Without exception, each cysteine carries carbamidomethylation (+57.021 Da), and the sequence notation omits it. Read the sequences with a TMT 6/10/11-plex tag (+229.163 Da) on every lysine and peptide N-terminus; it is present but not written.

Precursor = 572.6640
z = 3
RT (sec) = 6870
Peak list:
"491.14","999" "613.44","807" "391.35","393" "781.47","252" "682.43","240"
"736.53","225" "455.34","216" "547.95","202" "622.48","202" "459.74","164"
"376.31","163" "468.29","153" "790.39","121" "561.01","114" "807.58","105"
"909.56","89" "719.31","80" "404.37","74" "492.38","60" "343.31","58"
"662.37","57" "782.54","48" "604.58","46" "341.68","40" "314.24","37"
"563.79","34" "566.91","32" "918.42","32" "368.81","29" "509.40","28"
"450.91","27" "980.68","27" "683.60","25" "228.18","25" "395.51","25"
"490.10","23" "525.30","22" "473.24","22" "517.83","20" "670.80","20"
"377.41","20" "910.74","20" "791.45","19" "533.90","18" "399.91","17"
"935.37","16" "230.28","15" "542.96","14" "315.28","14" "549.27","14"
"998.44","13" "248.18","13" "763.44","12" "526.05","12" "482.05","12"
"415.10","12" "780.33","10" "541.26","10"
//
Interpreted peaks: b1 (343.31), y4^2 (368.81), y1 (376.31), y1 M+1 (377.41), b5^2 (391.35), y5^2 (404.37), b6^2 (455.34), y6^2 (468.29), y2-H2O (473.24), y2 or b7^2 (491.14), y7^2 (517.83), b8^2 (547.95), precursor-H2O^3 (566.91), b9^2 (613.44), y3 (622.48), b10^2 (670.80), b4 (682.43), b4 M+1 (683.60), y4-NH3 (719.31), y4 (736.53), b5 (781.47), b5 M+1 (782.54), y5-NH3 (790.39), y5-NH3 M+1 (791.45), y5 (807.58), b6 (909.56), b6 M+1 (910.74), b7 (980.68)
Putative IDs:
1. IPELVQANMDK 99%
Theoretical neutral mass: 1714.9693 Da; Precursor mass error: +0.5 ppm; Protein: Pyruvate:ferredoxin oxidoreductase (PAPYR_12211, A0ABQ8U3W5); Position in protein: 951-961; Protein's organism: Paratrimastix pyriformis; Residues the ladder does not order: P2-L4

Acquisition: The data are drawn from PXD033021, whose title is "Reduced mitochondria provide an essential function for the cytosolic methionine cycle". Sample from Paratrimastix pyriformis. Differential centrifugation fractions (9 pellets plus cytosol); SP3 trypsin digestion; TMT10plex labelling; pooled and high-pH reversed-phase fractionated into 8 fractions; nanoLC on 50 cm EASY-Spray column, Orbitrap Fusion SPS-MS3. Sample conditions: material: cells; tmt channels: differential centrifugation subcellular fractions (LOPIT). Digested with trypsin. Fragment spectra were generated by CID and measured on Orbitrap Fusion. Fragment tolerance: 0.5 m/z.